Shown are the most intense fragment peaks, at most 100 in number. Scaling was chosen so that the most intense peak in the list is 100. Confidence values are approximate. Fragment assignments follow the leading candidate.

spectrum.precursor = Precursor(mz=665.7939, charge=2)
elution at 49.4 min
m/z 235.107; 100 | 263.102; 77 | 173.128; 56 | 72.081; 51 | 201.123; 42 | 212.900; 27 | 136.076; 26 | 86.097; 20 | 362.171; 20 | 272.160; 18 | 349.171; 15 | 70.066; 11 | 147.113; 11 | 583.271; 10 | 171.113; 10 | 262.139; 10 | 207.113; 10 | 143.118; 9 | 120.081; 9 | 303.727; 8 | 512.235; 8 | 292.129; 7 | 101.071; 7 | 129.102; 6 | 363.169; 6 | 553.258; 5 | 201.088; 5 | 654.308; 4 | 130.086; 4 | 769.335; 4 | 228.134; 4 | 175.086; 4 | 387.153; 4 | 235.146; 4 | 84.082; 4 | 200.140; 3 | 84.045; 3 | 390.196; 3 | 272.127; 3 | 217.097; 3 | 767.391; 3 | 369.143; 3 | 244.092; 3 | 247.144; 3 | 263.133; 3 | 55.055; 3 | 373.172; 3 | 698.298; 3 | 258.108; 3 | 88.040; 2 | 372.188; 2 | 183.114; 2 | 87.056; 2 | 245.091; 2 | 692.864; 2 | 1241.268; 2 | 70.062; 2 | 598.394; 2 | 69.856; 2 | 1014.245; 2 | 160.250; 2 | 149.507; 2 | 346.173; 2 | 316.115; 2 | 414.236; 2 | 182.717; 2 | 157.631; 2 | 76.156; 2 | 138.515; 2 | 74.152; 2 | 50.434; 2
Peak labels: y1 = 147.113 | y2 = 262.139 | y3 = 349.171 | y4 = 512.235 | y5 = 583.271 | y6 = 698.298 | y7 = 769.335 | b2 = 263.102 | b3 = 362.171 | y1-18 = 129.102 | y1-17 = 130.086 | b2-18 = 245.091 | a1 = 88.040 | a2 = 235.107 | int VA-28 = 143.118 | int VA = 171.113 | int AE = 201.088 | int FV = 247.144 | int ADA = 258.108 | int EAD = 316.115 | int AEAD = 387.153 | imm(V) = 72.081 | imm(E-18) = 84.045 | imm(K-17) = 84.082 | imm(F) = 120.081 | imm(Y) = 136.076
Matches:
#1 DFVAEADAYSDK, probability 99%
Theoretical neutral mass: 1329.5725 Da
Mass error: +0.6 ppm
Backbone bonds with an ion: 9 of 11
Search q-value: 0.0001
Observed mass: 1329.573 Da
Likely co-fragmented peptide: SLAYQLTYQDK, charge 2, m/z 665.34; its peaks: b2 = 201.123 | b3 = 272.160 | y3 = 390.196 | y4 = 553.258 | y5 = 654.308 | y6 = 767.391

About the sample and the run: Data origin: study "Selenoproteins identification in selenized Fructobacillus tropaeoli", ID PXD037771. The sample analysed here came from Fructobacillus tropaeoli. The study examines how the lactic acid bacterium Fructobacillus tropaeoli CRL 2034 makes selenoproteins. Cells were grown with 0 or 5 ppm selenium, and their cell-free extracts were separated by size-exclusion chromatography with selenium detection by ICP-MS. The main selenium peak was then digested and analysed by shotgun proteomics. Experimental condition: strain: CRL 2034; material: cell-free extract; medium: MRSf; time: 24 h growth; extract: size-exclusion chromatography selenium peak fraction, trypsin digest. Proteolysis: trypsin. Instrument: Q Exactive HF, HCD.